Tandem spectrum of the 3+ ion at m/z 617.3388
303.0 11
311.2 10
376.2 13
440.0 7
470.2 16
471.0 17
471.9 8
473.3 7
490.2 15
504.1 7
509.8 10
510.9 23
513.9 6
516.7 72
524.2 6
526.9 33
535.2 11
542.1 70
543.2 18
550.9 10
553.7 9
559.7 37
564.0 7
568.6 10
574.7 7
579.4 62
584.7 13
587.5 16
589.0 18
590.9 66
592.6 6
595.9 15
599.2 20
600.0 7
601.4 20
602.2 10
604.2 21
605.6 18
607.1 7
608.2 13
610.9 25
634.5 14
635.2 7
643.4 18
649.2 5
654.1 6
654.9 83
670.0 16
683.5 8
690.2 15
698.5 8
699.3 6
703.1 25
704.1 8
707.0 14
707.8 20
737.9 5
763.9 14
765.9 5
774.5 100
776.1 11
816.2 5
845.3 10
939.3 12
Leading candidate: (ac)-MEPAAAGPGPLIVNNK(tmt)
Reliability: high
Elemental formula: C79[13C]4H137N20[15N]O24S
Calculated monoisotopic mass: 1848.9971 Da
Mass error: -1.3 ppm
Explained intensity: 38%
From protein: Striatin-interacting protein 1 (Strip1, Q8C079)
Taxon: Mus musculus
Observed mass: 1848.995 Da
Peak annotations: 303.0: b2; 376.2: y1; 471.0: b4; 490.2: y2; 542.1: b5; 543.2: b5 isotope; 590.9: y9^2+; 604.2: y3; 654.9: y11^2+; 670.0: b7; 690.2: y12^2+; 737.9: b15^2+; 774.5: y14^2+

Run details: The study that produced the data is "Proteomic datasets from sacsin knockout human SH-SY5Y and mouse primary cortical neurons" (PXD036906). The sample material stems from Mus musculus. Protease used: trypsin. Ion dissociation was performed by CID. Fragment masses are of low resolution, good to about 0.5 m/z.